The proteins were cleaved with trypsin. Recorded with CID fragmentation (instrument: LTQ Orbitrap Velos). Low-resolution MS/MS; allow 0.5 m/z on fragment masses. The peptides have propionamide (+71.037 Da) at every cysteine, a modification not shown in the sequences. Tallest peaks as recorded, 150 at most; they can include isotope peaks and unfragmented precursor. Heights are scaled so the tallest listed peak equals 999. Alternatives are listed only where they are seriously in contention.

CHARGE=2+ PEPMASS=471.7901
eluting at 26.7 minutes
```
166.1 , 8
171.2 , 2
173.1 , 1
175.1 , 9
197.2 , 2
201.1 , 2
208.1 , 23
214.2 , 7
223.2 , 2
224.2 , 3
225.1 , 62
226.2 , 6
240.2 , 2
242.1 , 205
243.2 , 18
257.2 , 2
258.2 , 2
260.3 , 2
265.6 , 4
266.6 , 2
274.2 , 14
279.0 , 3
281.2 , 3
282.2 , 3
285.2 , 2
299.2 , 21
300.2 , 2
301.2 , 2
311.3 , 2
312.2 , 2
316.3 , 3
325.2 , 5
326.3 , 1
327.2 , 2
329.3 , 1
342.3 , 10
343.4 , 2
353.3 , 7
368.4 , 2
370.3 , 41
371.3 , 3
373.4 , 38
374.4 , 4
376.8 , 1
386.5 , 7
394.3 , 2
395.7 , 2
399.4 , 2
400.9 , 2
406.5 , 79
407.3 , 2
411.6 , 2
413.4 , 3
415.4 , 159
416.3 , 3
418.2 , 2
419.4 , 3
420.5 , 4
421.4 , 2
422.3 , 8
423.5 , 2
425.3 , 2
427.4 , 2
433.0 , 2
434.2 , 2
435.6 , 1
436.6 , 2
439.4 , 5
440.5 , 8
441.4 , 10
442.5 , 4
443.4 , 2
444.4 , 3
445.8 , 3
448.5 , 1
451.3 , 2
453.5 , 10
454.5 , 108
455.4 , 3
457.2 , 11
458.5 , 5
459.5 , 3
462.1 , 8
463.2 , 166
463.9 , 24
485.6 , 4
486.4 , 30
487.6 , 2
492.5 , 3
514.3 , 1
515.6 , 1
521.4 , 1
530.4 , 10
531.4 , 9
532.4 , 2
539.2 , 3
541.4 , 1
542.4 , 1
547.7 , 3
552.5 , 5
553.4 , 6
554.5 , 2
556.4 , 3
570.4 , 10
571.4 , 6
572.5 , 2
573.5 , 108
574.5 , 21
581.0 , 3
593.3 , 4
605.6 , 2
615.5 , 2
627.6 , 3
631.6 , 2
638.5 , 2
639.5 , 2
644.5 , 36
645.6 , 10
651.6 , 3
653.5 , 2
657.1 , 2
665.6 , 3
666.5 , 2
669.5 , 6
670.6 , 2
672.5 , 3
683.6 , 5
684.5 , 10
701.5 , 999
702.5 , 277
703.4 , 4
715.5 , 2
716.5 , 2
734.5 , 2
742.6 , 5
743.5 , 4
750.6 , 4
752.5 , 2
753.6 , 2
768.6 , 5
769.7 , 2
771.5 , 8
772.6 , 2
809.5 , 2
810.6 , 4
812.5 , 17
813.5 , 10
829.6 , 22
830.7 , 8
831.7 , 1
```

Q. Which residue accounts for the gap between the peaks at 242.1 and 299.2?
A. For a gap of 57.1, the match is glycine (G), with residue mass 57.0.

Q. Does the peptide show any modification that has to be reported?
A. No, none to report.

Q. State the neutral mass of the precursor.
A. (m/z − 1.00728) × 2 = 941.566 Da.

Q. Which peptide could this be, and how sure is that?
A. IQGASIVVR [99%]

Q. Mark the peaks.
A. 225.1 b2-17 | 242.1 b2 | 299.2 b3 | 370.3 b4 | 371.3 b4 isotope | 373.4 y3 | 374.4 y3 isotope | 406.5 y8-18^2+ | 415.4 y8^2+ | 463.2 precursor-18^2+ | 486.4 y4 | 487.6 y4 isotope | 573.5 y5 | 574.5 y5 isotope | 644.5 y6 | 645.6 y6 isotope | 701.5 y7 | 702.5 y7 isotope | 829.6 y8 | 830.7 y8 isotope

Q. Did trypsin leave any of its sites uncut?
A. No site was missed.

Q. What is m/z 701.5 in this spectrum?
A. The annotation at m/z 701.5 is y7, which stands for the last 7 residues (GASIVVR), charge 1+.

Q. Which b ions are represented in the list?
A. b2, b3 and b4.

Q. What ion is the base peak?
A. m/z 701.5 is y7: the last 7 residues (GASIVVR), charge 1+.